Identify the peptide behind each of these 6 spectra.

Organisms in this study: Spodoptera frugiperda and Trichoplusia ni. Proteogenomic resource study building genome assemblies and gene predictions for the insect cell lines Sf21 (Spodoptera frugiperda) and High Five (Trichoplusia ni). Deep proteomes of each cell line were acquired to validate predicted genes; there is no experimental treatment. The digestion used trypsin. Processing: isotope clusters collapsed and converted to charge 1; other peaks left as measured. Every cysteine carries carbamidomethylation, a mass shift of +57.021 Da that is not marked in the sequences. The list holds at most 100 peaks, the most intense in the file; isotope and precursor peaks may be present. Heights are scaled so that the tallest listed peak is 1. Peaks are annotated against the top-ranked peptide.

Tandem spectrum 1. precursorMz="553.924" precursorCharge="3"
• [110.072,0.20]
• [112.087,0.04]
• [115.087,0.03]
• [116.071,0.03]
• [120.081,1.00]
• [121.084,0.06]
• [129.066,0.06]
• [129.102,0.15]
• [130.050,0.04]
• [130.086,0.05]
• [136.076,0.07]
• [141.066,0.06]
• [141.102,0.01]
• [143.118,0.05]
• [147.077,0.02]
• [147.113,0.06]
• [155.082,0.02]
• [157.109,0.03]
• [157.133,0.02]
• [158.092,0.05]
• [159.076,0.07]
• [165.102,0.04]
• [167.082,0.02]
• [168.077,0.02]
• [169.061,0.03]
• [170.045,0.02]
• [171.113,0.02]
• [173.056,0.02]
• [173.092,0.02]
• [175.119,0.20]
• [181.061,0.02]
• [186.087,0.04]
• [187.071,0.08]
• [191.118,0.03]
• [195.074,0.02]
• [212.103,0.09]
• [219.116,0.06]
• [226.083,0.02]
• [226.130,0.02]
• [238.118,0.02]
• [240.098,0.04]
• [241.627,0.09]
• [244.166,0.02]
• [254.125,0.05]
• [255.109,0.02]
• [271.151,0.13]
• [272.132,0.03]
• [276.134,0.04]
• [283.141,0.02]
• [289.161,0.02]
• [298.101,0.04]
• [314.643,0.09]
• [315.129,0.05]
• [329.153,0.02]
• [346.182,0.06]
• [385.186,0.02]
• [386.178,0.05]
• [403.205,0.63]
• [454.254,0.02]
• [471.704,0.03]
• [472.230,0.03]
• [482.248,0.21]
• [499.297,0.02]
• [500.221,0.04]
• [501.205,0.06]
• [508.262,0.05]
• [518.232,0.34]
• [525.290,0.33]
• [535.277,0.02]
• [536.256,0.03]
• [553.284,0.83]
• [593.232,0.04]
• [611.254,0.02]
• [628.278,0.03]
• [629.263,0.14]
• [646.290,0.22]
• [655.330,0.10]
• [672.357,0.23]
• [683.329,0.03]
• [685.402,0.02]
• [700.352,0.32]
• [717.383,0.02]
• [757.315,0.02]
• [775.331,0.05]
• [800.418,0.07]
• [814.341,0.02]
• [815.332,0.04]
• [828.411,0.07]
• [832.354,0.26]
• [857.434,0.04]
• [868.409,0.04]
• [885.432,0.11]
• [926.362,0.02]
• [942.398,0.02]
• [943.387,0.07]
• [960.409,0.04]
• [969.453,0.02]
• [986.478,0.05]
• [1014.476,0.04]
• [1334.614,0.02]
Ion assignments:
- 175.119: y1 +R
- 289.161: y2 +N
- 346.182: y3 +G
- 403.205: y4 +G
- 518.232: y5 +N(+0.98)
- 646.290: y6 +Q
- 775.331: y7 +E
- 832.354: y8 +G
- 960.409: y9 +Q
- 271.151: b2 +RN
- 482.248: b4 +PN
- 241.627: b4^2
- 700.352: b6 +AF
- 828.411: b7 +Q
- 885.432: b8 +G
- 1014.476: b9 +E
- 157.109: y1-H2O
- 158.092: y1-NH3
- 272.132: y2-NH3
- 329.153: y3-NH3
- 386.178: y4-NH3
- 501.205: y5-NH3
- 629.263: y6-NH3
- 757.315: y7-H2O
- 814.341: y8-H2O
- 815.332: y8-NH3
- 942.398: y9-H2O
- 943.387: y9-NH3
- 471.704: y9-H2O^2
- 254.125: b2-NH3
- 535.277: b5-H2O
- 536.256: b5-NH3
- 683.329: b6-NH3
- 868.409: b8-NH3
- 454.254: a4
- 672.357: a6
- 800.418: a7
- 857.434: a8
- 986.478: a9
- 159.076: internal GE-CO
- 169.061: internal GE-H2O
- 173.056: internal N(+0.98)G
- 186.087: internal NA
- 187.071: internal GE
- 212.103: internal NP
- 276.134: internal FQ
- 283.141: internal PNA
- 315.129: internal QGE
- 112.087: imm. R-NH3
- 120.081: imm. F
- 121.084: imm. F+i
Likeliest peptide: RNPNAFQGEQN(+0.98)GGNR
Certainty: secure
Precursor neutral mass: 1658.750 Da

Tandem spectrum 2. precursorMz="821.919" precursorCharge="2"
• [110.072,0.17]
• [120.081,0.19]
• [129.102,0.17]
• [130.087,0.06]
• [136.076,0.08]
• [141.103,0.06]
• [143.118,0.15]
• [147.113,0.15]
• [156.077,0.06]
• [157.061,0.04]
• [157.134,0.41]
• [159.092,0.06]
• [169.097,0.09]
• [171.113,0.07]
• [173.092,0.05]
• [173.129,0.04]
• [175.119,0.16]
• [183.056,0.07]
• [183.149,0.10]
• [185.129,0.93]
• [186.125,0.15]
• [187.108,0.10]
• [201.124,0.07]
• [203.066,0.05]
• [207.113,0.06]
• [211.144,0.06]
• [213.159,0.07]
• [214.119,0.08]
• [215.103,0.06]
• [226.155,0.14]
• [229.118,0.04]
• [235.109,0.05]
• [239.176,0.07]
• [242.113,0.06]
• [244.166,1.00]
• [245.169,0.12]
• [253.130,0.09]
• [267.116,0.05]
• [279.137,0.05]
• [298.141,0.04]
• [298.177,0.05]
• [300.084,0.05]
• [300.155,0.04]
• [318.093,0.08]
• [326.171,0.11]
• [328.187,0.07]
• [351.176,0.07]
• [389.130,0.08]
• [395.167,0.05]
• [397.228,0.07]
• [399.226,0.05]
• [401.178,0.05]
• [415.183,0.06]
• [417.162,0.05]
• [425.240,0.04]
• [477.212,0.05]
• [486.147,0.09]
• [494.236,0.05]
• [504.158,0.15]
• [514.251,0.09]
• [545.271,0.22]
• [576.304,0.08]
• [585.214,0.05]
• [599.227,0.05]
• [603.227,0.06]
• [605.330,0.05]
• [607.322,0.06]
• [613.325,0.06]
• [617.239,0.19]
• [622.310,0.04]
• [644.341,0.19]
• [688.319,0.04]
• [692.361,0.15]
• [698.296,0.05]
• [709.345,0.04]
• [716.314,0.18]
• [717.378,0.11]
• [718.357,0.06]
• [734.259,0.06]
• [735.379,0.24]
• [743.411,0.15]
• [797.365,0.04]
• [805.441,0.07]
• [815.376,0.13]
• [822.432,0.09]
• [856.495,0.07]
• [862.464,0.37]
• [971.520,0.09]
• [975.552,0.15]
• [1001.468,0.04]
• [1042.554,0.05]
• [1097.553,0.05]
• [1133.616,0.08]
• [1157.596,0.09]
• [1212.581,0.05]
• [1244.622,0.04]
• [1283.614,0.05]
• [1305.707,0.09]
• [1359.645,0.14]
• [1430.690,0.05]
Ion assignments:
- 147.113: y1 +K
- 244.166: y2 +P
- 545.271: y4 +WD
- 644.341: y5 +V
- 743.411: y6 +V
- 856.495: y7 +I
- 971.520: y8 +D
- 1042.554: y9 +A
- 1157.596: y10 +D
- 1244.622: y11 +S
- 1359.645: y12 +N(+0.98)
- 185.129: b2 +IA
- 399.226: b4 +VN(+0.98)
- 129.102: y1-H2O
- 130.087: y1-NH3
- 226.155: y2-H2O
- 157.134: a2
- 300.084: internal N(+0.98)SD-H2O
- 300.155: internal ADI
- 318.093: internal N(+0.98)SD
- 328.187: internal DIV
- 389.130: internal N(+0.98)SDA
- 415.183: internal DADI
- 417.162: internal VN(+0.98)SD
- 159.092: imm. W
- 245.169: y2+i
Likeliest peptide: IAVN(+0.98)SDADIVVWDPK
Certainty: secure
Precursor neutral mass: 1641.823 Da

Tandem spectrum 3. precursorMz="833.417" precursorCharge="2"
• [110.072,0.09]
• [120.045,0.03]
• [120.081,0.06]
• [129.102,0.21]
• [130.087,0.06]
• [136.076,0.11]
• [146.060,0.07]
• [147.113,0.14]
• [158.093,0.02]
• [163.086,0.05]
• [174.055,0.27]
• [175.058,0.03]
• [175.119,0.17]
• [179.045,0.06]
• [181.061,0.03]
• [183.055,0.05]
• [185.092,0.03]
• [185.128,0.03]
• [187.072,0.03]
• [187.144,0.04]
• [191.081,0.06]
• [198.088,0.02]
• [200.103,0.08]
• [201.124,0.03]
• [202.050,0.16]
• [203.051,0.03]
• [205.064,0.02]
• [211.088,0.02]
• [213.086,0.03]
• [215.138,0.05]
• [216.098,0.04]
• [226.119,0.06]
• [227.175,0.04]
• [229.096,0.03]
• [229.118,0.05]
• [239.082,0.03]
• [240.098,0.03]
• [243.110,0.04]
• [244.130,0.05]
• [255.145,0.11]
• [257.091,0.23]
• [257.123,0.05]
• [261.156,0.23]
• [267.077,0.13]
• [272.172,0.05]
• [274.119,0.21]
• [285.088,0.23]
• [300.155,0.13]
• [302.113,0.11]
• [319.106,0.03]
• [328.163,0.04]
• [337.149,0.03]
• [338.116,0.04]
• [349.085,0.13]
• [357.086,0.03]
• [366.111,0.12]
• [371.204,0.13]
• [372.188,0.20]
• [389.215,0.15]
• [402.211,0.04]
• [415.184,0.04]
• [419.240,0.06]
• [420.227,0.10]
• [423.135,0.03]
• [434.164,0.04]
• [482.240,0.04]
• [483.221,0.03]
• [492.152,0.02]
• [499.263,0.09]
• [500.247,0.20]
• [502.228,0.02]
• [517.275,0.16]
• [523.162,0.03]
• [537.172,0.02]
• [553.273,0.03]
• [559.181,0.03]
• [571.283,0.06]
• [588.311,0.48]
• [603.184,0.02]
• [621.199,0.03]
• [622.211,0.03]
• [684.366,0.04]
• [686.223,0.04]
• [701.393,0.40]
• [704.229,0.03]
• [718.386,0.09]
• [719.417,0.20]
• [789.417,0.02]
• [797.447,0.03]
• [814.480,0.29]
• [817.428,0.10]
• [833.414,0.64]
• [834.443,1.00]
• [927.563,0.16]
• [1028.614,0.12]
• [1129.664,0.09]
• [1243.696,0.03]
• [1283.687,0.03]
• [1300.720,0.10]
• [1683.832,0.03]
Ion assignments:
- 147.113: y1 +K
- 261.156: y2 +N
- 389.215: y3 +Q
- 517.275: y4 +Q
- 588.311: y5 +A
- 701.393: y6 +L
- 814.480: y7 +L
- 927.563: y8 +L
- 1028.614: y9 +T
- 1129.664: y10 +T
- 1243.696: y11 +N
- 1300.720: y12 +G
- 366.111: b2 +W(+31.99)M(+15.99)
- 423.135: b3 +G
- 537.172: b4 +N
- 129.102: y1-H2O
- 130.087: y1-NH3
- 244.130: y2-NH3
- 371.204: y3-H2O
- 372.188: y3-NH3
- 499.263: y4-H2O
- 500.247: y4-NH3
- 571.283: y5-NH3
- 684.366: y6-NH3
- 797.447: y7-NH3
- 1283.687: y12-NH3
- 302.113: b2-CH4SO
- 621.199: b5-NH3
- 191.081: a1
- 338.116: a2
- 833.414: prec^2
- 185.128: internal LA
- 187.144: internal TL-CO
- 198.088: internal NT-H2O
- 200.103: internal AQ
- 205.064: internal M(+15.99)G
- 215.138: internal TL
- 216.098: internal NT
- 227.175: internal LL
- 243.110: internal QN
- 257.123: internal QQ
- 319.106: internal M(+15.99)GN
- 328.163: internal AQQ
Likeliest peptide: W(+31.99)M(+15.99)GNTTLLLAQQNK
Certainty: probable
Precursor neutral mass: 1664.819 Da

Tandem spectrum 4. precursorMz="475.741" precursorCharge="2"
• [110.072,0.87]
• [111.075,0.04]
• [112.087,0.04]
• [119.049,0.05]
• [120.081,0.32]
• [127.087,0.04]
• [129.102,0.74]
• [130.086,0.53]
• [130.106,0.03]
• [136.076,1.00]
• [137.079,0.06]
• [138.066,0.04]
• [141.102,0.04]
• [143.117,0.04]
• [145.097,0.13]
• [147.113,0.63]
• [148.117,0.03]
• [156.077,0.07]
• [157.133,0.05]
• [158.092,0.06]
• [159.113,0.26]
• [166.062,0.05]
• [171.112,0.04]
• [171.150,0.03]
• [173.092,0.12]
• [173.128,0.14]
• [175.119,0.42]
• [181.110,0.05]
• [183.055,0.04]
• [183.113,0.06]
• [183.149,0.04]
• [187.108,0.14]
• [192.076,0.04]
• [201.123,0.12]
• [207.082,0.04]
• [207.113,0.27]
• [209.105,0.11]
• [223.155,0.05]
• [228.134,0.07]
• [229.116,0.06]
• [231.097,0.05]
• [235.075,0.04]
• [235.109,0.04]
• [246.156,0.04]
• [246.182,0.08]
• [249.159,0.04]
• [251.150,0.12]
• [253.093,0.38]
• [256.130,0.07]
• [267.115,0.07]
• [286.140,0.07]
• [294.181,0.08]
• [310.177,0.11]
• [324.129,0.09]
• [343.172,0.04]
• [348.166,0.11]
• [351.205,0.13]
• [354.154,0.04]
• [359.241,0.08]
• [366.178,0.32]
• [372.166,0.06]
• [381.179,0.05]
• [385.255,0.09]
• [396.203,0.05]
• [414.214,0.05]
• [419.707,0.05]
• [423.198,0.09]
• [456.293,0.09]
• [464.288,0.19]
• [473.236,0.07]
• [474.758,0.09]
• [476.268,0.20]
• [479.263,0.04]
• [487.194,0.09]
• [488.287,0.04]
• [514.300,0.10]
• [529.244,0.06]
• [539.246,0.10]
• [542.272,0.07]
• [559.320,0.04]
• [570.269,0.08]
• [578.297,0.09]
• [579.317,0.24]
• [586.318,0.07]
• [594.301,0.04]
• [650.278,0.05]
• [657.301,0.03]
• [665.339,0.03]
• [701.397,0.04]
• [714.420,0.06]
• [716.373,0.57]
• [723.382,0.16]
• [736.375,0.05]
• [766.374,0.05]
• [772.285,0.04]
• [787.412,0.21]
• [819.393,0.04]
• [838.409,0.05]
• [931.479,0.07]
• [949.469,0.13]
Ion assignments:
- 147.113: y1 +K
- 294.181: y2 +F
- 351.205: y3 +G
- 464.288: y4 +I
- 579.317: y5 +D
- 716.373: y6 +H
- 787.412: y7 +A
- 235.109: b2 +YA
- 372.166: b3 +H
- 487.194: b4 +D
- 657.301: b6 +IG
- 129.102: y1-H2O
- 130.086: y1-NH3
- 354.154: b3-H2O
- 207.113: a2
- 143.117: internal IG-CO
- 171.112: internal IG
- 181.110: internal AH-CO
- 209.105: internal AH
- 253.093: internal HD
- 286.140: internal DIG
- 324.129: internal AHD
- 366.178: internal HDI
- 423.198: internal HDIG
- 110.072: imm. H
- 120.081: imm. F
- 136.076: imm. Y
- 111.075: imm. H+i
- 130.106: y1-H2O+i
- 137.079: imm. Y+i
- 148.117: y1+i
Likeliest peptide: YAHDIGFK
Certainty: secure
Protein match: Small ribosomal subunit protein uS14 (RpS29, Q8WQI3) | Protein positions: 46-53 | Protein's organism: Spodoptera frugiperda | Precursor neutral mass: 949.467 Da | Peptide ends: one end was not made by the enzyme

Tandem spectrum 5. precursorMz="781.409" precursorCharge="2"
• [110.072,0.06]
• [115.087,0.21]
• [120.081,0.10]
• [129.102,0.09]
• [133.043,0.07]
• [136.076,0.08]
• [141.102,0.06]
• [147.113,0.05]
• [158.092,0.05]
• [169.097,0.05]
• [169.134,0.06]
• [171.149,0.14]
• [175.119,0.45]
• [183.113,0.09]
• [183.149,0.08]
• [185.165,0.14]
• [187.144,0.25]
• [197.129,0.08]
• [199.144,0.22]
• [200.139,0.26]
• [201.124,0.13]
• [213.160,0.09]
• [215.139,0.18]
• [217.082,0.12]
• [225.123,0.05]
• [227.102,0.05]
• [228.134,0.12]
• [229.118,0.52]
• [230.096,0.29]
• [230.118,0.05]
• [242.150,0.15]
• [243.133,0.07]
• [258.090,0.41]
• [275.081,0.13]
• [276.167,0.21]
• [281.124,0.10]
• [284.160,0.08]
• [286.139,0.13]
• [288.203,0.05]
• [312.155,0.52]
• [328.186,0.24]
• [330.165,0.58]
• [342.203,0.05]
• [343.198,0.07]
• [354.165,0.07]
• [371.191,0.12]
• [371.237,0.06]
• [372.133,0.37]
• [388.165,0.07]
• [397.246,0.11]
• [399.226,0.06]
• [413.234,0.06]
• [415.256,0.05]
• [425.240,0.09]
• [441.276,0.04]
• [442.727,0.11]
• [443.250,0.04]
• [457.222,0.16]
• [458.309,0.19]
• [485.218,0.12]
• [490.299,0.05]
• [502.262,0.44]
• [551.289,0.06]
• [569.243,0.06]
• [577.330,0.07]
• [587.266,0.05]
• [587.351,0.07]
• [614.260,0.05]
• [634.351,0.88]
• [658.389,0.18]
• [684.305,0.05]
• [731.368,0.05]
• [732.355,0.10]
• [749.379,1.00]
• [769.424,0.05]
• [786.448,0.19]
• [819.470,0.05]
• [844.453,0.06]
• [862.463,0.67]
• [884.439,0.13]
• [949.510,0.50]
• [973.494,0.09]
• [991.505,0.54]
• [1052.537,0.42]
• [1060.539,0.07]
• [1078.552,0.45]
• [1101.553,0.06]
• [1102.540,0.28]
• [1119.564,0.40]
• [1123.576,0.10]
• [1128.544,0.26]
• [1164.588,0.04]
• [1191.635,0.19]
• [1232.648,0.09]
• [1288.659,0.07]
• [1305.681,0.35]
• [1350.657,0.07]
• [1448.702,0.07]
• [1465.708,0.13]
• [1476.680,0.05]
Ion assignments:
- 175.119: y1 +R
- 276.167: y2 +T
- 490.299: y4 +TI
- 577.330: y5 +S
- 634.351: y6 +G
- 749.379: y7 +N(+0.98)
- 862.463: y8 +L
- 991.505: y9 +E
- 1119.564: y10 +Q
- 1232.648: y11 +L
- 229.118: b2 +ID
- 330.165: b3 +T
- 443.250: b4 +L
- 158.092: y1-NH3
- 371.237: y3-H2O
- 731.368: y7-H2O
- 732.355: y7-NH3
- 844.453: y8-H2O
- 973.494: y9-H2O
- 1101.553: y10-H2O
- 1102.540: y10-NH3
- 312.155: b3-H2O
- 425.240: b4-H2O
- 201.124: a2
- 415.256: a4
- 187.144: internal TL-CO
- 197.129: internal TL-H2O
- 215.139: internal TL
- 217.082: internal DT
- 225.123: internal EL-H2O
- 242.150: internal LQ
- 243.133: internal EL
- 286.139: internal LN(+0.98)G
- 343.198: internal TLQ
- 371.191: internal LQE
Likeliest peptide: IDTLQELN(+0.98)GSTITR
Certainty: secure
Precursor neutral mass: 1560.803 Da

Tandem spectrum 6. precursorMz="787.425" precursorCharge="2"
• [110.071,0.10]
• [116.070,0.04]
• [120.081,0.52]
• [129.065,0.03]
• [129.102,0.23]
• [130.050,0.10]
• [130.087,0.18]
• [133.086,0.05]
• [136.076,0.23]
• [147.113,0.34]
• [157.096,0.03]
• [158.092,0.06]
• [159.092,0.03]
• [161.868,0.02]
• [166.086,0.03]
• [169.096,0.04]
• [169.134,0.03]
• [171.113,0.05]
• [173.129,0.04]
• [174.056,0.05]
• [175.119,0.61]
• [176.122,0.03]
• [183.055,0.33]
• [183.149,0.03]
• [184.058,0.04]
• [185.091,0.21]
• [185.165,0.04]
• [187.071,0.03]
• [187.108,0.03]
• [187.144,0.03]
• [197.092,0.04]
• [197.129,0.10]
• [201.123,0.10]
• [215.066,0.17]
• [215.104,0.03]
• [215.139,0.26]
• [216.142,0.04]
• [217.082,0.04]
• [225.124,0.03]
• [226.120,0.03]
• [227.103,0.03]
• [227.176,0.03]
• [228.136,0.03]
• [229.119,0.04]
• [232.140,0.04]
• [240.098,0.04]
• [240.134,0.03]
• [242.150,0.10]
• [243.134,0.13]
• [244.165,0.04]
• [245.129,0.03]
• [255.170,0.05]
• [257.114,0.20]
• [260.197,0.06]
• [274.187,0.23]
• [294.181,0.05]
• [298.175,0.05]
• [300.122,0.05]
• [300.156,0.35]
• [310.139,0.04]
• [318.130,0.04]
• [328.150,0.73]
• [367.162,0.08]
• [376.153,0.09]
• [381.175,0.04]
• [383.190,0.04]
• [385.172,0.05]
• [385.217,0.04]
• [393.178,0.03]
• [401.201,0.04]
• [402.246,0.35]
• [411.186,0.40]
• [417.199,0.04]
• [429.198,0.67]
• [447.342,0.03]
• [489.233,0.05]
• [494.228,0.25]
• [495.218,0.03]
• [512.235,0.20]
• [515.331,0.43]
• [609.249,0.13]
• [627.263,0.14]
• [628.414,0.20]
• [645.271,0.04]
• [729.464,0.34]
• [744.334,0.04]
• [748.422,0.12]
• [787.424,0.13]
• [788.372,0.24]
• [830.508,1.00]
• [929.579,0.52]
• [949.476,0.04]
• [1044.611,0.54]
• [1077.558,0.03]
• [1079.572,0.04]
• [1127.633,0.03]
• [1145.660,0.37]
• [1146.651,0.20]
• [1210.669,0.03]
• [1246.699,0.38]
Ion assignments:
- 175.119: y1 +R
- 274.187: y2 +V
- 402.246: y3 +Q
- 515.331: y4 +L
- 628.414: y5 +L
- 729.464: y6 +T
- 830.508: y7 +T
- 929.579: y8 +V
- 1044.611: y9 +D
- 1145.660: y10 +T
- 1246.699: y11 +T
- 215.066: b2 +(+27.99)-GE
- 328.150: b3 +L
- 429.198: b4 +T
- 645.271: b6 +TD
- 744.334: b7 +V
- 158.092: y1-NH3
- 385.217: y3-NH3
- 1127.633: y10-H2O
- 310.139: b3-H2O
- 411.186: b4-H2O
- 512.235: b5-H2O
- 627.263: b6-H2O
- 187.071: a2
- 300.156: a3
- 401.201: a4
- 787.424: prec^2
- 173.129: internal VT-CO
- 187.108: internal DV-CO
- 187.144: internal LT-CO
- 197.129: internal LT-H2O
- 201.123: internal VT
- 215.104: internal DV
- 215.139: internal LT
- 217.082: internal TD
- 225.124: internal EL-H2O
- 227.176: internal LL
- 228.136: internal QV
- 242.150: internal LQ
- 243.134: internal EL
- 318.130: internal TTD
- 417.199: internal TTDV
- 176.122: y1+i
- 216.142: internal LT+i
Likeliest peptide: (+27.99)-GELTTDVTTLLQVR
Certainty: probable
Precursor neutral mass: 1572.835 Da